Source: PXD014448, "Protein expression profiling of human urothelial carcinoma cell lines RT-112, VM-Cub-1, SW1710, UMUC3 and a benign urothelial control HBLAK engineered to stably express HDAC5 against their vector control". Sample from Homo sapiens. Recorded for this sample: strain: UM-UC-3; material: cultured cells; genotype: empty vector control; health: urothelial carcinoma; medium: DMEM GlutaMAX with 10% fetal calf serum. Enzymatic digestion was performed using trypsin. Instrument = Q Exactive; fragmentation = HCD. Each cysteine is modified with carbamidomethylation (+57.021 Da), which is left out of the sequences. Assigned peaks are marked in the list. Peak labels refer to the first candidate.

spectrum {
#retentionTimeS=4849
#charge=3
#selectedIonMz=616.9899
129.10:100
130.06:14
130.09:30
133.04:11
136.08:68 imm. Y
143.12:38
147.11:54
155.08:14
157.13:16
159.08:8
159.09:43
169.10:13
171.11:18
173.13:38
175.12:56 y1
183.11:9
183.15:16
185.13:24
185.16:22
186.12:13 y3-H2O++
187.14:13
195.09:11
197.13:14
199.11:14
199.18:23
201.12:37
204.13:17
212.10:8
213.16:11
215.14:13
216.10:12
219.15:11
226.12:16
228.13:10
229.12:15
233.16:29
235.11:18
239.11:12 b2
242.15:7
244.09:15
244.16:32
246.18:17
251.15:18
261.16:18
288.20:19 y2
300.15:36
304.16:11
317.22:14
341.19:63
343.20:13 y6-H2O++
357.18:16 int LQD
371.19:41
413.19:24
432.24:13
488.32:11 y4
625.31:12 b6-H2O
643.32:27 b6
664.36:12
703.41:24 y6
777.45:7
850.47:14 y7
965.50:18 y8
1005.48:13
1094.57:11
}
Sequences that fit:
1) HTVYAALQDFSQVTLR, probability 99%
Monoisotopic mass: 1847.9530 Da; Cleavages seen: 8 of 15; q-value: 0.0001; Organism: Homo sapiens; Residues whose order the peaks leave open: H1-T2, V3-A6, L7-Q8, S11-Q12, V13-T14